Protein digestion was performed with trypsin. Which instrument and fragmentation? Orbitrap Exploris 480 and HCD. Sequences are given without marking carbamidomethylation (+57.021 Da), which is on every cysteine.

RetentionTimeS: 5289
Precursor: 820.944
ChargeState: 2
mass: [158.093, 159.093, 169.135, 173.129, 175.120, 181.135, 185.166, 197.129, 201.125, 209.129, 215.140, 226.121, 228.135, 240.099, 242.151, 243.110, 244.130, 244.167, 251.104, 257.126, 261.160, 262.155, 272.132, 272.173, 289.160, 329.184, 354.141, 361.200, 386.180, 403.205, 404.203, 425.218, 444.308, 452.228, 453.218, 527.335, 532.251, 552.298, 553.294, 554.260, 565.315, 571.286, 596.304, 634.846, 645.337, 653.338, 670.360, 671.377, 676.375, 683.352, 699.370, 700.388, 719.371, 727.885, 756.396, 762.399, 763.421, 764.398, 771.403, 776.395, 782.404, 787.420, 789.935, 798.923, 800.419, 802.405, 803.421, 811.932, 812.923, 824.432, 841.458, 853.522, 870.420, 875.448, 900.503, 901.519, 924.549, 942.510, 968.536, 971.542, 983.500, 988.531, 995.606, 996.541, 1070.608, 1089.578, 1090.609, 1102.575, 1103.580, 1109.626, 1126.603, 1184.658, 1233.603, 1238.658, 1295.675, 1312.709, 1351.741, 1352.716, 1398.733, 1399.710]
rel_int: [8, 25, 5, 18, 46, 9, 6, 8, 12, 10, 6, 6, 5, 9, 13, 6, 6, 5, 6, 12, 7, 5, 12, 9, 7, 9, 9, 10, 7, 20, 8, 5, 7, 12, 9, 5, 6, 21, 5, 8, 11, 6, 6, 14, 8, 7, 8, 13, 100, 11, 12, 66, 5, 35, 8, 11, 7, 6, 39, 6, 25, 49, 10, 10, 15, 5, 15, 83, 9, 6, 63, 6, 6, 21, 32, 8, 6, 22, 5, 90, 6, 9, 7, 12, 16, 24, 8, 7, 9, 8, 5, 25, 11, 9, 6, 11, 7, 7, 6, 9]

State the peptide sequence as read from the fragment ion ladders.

The precursor appears at m/z 820.944 with charge 2+; its neutral mass is 1639.873 Da.

y-ion ladder, read starting at the C-terminus, from H2O plus a proton (19.018):
y1 175.120: +156.102 = R
y2 262.155: +87.035 = S
y? 700.388: +438.233 = unidentified residues
y? 787.420: +87.032 = S
y? 900.503: +113.083 = L/I
y? 971.542: +71.039 = A
y? 1070.608: +99.066 = V
y? 1184.658: +114.050 = N
y? 1312.709: +128.051 = Q
From the last y ion to the whole peptide (MH+): 328.17 = unidentified residues

We read the b series from the N-terminus, starting from a proton (1.007):
b2 201.125: +200.118 = possibly L/I + S, or T + V
b3 329.184: +128.059 = Q
b5 571.286: +242.102 = possibly N + Q
b6 670.360: +99.074 = V

Together the steps give [200.118 Da]QQNVALS[438.233 Da]SR, with each open stretch written as its mass. L = Leu or Ile.

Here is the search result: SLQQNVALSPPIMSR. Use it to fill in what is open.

- SL: calculated 200.116, observed 200.118
- PPIM: calculated 438.230, observed 438.233
Peptide mass: 1639.872 Da (calculated).

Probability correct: 0.99
Explained peaks:
158.093 y1-NH3+
173.129 a2+
175.120 y1+
201.125 b2+
262.155 y2+
329.184 b3+
554.260 b5-NH3+
571.286 b5+
653.338 b6-NH3+
670.360 b6+
683.352 y6-NH3+
700.388 y6+
787.420 y7+
900.503 y8+
971.542 y9+
1070.608 y10+
1184.658 y11+
1295.675 y12-NH3+
1312.709 y12+